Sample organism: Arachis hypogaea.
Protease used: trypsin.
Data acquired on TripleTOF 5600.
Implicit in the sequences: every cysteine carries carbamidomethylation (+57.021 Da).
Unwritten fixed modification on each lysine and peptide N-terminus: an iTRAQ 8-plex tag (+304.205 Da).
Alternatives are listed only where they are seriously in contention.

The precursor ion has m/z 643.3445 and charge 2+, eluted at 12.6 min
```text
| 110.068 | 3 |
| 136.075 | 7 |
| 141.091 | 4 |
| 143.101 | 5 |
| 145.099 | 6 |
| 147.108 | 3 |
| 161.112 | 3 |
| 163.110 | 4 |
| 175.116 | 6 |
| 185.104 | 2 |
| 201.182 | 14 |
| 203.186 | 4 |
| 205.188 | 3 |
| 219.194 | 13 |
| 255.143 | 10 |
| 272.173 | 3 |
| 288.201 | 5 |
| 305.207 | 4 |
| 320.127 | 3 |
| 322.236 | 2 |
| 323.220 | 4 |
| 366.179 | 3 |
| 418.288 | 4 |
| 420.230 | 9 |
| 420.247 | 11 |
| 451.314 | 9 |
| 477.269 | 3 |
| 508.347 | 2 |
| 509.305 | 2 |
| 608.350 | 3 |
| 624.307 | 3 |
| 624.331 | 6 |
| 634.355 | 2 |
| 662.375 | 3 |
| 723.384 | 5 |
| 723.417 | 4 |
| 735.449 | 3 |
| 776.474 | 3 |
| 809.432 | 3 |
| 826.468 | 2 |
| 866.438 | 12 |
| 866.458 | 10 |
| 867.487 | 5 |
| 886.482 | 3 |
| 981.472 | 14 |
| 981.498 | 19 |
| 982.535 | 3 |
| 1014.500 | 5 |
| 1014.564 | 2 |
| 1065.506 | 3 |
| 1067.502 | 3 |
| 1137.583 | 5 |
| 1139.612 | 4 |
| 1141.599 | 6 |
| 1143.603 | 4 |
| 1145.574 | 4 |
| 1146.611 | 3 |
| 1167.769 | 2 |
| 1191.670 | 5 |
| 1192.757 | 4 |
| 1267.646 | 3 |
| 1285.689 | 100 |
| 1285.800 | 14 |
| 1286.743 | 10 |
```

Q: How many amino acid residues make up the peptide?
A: 8 residues in total.

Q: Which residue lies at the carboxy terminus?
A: R, arginine.

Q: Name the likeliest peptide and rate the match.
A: DGFVYQPR
Chance of being right: 0.99
Other contenders: nothing close

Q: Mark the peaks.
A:
175.116: y1
272.173: y2
662.375: y5
809.432: y6
866.458: y7
420.247: b1
477.269: b2
624.331: b3
723.384: b4
1014.500: b6
255.143: y2-NH3
1285.689: prec
136.075: immonium Y

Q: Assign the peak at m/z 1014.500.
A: The annotation at m/z 1014.500 is b6, which stands for the first 6 residues (DGFVYQ), charge 1+.